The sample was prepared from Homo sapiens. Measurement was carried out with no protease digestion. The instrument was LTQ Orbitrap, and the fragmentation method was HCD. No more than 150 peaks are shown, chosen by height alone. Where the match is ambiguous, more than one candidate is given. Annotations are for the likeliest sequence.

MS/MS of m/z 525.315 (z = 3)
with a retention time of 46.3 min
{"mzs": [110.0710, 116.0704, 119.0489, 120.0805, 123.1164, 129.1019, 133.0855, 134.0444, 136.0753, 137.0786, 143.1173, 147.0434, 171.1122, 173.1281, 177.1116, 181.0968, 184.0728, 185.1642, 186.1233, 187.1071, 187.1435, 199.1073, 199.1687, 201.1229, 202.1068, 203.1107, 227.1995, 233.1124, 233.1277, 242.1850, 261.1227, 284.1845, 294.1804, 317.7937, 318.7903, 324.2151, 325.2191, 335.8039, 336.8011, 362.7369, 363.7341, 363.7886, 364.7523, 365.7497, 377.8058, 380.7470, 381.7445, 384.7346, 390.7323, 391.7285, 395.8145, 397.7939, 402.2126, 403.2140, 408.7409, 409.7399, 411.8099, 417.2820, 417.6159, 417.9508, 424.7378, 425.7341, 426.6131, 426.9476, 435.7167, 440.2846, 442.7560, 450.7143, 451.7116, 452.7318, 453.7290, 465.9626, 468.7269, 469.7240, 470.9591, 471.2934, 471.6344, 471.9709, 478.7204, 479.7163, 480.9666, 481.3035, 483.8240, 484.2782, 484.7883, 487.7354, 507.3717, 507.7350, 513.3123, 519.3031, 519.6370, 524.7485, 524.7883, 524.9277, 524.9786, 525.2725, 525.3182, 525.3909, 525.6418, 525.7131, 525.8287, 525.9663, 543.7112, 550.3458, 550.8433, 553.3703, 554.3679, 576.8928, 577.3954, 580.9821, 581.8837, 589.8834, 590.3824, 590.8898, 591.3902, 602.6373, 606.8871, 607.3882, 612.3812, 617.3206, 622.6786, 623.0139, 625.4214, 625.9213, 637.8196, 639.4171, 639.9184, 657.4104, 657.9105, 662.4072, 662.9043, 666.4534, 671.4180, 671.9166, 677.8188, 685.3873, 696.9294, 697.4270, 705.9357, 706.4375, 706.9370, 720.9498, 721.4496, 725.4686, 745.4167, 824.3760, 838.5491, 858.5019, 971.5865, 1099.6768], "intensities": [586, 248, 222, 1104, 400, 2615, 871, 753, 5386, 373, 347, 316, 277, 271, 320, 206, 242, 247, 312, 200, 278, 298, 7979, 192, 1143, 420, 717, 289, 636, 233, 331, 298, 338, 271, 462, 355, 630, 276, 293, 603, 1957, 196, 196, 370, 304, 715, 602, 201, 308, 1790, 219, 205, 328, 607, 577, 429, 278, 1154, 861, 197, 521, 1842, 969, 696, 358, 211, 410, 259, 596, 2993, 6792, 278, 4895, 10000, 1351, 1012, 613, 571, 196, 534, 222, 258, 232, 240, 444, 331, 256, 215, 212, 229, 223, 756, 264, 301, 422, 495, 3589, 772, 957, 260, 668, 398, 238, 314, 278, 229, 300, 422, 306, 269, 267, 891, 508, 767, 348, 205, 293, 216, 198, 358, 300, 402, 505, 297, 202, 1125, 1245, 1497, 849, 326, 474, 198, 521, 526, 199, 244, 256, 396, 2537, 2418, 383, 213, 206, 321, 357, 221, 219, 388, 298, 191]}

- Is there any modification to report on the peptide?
  No.

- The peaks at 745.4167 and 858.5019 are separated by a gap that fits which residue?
  For a gap of 113.0852, the match is leucine or isoleucine (L/I), with residue mass 113.0841.

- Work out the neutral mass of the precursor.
  1572.923 Da = 3 × (m/z − 1.00728).

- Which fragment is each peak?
  y1 +D = 134.04; y2 +V = 233.11; y6 = 617.32; y7 +K = 745.42; y8 +L = 858.50; y9 +I = 971.59; y10 +K = 1099.68; y10++ = 550.35; y11++ +I = 606.89; y12++ +T = 657.41; y13++ +P = 705.94; y13+++ = 470.96; b2 +YP = 261.12; b12++ = 671.42; b13++ +V = 720.95; y13-H2O++ = 696.93; y13-NH3++ = 697.43; b12-H2O++ = 662.41; b12-NH3++ = 662.90; a2 = 233.13; imm Y = 136.08; imm Y isotope = 137.08; y13+++ isotope = 471.29; y10++ isotope = 550.84; y11++ isotope = 607.39; y12++ isotope = 657.91; b12++ isotope = 671.92; y13++ isotope = 706.44; y13++ 2nd isotope = 706.94; b13++ isotope = 721.45

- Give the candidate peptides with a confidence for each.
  {"YPTIKILKKGQAVD": "99%"}